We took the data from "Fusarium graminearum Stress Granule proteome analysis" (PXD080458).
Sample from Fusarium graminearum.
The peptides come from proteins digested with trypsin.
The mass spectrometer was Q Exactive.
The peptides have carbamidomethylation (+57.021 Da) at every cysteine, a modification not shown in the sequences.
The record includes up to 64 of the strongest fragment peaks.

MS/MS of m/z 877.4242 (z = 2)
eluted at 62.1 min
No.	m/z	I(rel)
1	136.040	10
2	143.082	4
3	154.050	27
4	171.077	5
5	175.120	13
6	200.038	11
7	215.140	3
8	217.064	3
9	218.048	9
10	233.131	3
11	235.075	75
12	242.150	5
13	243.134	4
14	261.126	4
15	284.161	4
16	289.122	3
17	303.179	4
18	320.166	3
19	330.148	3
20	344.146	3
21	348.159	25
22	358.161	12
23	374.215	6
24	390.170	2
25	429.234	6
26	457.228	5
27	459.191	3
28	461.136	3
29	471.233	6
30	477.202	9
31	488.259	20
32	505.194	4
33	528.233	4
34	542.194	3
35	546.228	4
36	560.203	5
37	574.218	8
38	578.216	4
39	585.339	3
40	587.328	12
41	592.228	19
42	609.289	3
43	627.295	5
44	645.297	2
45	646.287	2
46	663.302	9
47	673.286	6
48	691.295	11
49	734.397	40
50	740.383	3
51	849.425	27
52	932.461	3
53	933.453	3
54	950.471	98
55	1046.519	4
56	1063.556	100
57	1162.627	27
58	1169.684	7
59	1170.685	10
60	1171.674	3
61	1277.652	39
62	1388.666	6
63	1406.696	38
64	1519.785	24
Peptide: SM(+15.99)IEDVITDFVNAQR (0.99)
PTMs: oxidation on M2
Calculated mass: 1752.8353 Da
Matched intensity: 84%
Cleavages seen: 13 of 14
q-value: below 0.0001
From protein: UDP-glucose 4-epimerase (FUG_LOCUS18752, A0A4E9EA64)
Residues: 166-180
Protein's organism: Gibberella zeae
Order taken from the database: S1-M2
Fragment matches:
175.120: y1
303.179: y2
374.215: y3
488.259: y4
587.328: y5
734.397: y6
849.425: y7
950.471: y8
1063.556: y9
1162.627: y10
1277.652: y11
1406.696: y12
1519.785: y13
235.075: b2
348.159: b3
477.202: b4
592.228: b5
691.295: b6
471.233: y4-NH3
932.461: y8-H2O
933.453: y8-NH3
171.077: b2-CH4SO
217.064: b2-H2O
284.161: b3-CH4SO
330.148: b3-H2O
459.191: b4-H2O
528.233: b5-CH4SO
574.218: b5-H2O
673.286: b6-H2O
740.383: b7-CH4SO
320.166: a3
663.302: a6
215.140: IT internal
233.131: M(+15.99)I-CO internal
243.134: IE internal
261.126: M(+15.99)I internal
344.146: EDV internal
358.161: IED internal
390.170: M(+15.99)IE internal
429.234: DVIT internal
457.228: IEDV internal
505.194: M(+15.99)IED internal